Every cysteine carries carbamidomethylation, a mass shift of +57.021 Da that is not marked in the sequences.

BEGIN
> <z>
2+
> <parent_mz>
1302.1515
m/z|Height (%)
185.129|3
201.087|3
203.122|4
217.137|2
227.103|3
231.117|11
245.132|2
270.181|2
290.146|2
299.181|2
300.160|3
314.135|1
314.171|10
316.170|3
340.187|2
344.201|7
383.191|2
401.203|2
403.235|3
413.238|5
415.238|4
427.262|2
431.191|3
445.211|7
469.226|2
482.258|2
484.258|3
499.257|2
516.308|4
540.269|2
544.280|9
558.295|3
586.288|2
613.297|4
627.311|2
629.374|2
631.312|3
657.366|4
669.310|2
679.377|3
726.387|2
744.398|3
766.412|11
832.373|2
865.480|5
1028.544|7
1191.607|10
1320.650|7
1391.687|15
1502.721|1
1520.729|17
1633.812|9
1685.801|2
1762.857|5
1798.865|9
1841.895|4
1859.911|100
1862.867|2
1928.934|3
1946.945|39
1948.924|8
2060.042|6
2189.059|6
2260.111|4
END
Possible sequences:
  VMIAELSPEIEAEYYVSYLLDR | 0.99
Monoisotopic mass: 2602.2877 Da
Precursor mass error: +0.3 ppm
Backbone bonds with an ion: 18 of 21
Organism: Streptomyces rimosus
Observed mass: 2602.288 Da
Order not fixed by the main ion series: V1-M2, Y18-L19, D21-R22
Peak annotations:
185.13 int. IA
201.09 int. AE
203.12 a2
217.14 int. MI-28
227.10 int. PE
231.12 b2
245.13 int. MI
290.15 y2
314.14 int. SPE
314.17 int. IAE
316.17 int. MIA
340.19 int. PEI
344.20 b3
401.20 int. AELS
403.24 y3
415.24 b4
445.21 int. MIAE
540.27 int. PEIEA
544.28 b5
629.37 a6
657.37 b6
669.31 int. PEIEAE
679.38 y5
726.39 b7-18
744.40 b7
766.41 y6
865.48 y7
1028.54 y8
1191.61 y9
1320.65 y10
1391.69 y11
1502.72 y12-18
1520.73 y12
1633.81 y13
1762.86 y14
1841.90 y15-18
1859.91 y15
1928.93 y16-18
1946.95 y16
2060.04 y17
2189.06 y18
2260.11 y19

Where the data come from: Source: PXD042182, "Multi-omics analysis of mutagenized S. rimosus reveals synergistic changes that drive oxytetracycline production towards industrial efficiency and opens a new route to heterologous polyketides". Material from Streptomyces rimosus subsp. rimosus was analysed. Conditions of this sample: material: cells. Digest: trypsin. The experiment used Q Exactive HF as its mass spectrometer. Note that fragments of known charge are reported as if singly charged.